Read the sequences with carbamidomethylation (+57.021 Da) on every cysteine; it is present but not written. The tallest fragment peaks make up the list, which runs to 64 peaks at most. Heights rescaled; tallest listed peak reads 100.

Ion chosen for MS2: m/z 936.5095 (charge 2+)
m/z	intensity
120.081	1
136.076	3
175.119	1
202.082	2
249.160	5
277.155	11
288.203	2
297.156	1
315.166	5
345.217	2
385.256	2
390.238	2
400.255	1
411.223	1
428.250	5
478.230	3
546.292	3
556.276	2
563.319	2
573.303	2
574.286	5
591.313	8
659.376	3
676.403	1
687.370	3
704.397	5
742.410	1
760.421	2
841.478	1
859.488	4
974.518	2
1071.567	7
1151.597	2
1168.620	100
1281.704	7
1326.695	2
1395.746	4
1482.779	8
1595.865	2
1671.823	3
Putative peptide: IYISNLPPDVTIEELR (0.99)
Mods: none
Elemental formula: C85H138N20O27
Calculated monoisotopic mass: 1871.0040 Da
Explained intensity: 93%
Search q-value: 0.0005
Observed mass: 1871.004 Da
Residues whose order the peaks leave open: I1-Y2
Identified fragments: 175.119 is y1 +R; 288.203 is y2 +L; 546.292 is y4 +EE; 659.376 is y5 +I; 760.421 is y6 +T; 859.488 is y7 +V; 974.518 is y8 +D; 1071.567 is y9 +P; 1168.620 is y10 +P; 1281.704 is y11 +L; 1395.746 is y12 +N; 1482.779 is y13 +S; 1595.865 is y14 +I; 277.155 is b2 +IY; 390.238 is b3 +I; 591.313 is b5 +SN; 704.397 is b6 +L; 742.410 is y6-18; 841.478 is y7-18; 1151.597 is y10-17; 573.303 is b5-18; 574.286 is b5-17; 687.370 is b6-17; 249.160 is a2; 563.319 is a5; 676.403 is a6; 202.082 is internal SN; 297.156 is internal ISN-18; 315.166 is internal ISN; 428.250 is internal ISNL; 478.230 is internal YISN; 136.076 is immonium Y

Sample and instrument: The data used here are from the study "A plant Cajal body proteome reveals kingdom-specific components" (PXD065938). The sample originates from Nicotiana benthamiana. Experimental condition: material: leaf nuclear fractions and isolated Cajal bodies; extract: fluorescence-activated sorted nuclei and particles, crosslink reversed; method: label-free, Orbitrap Exploris 480, top20 HCD; pooled peak list. Protease: trypsin. Where isotope peaks gave a fragment's charge, it was converted to its singly charged m/z.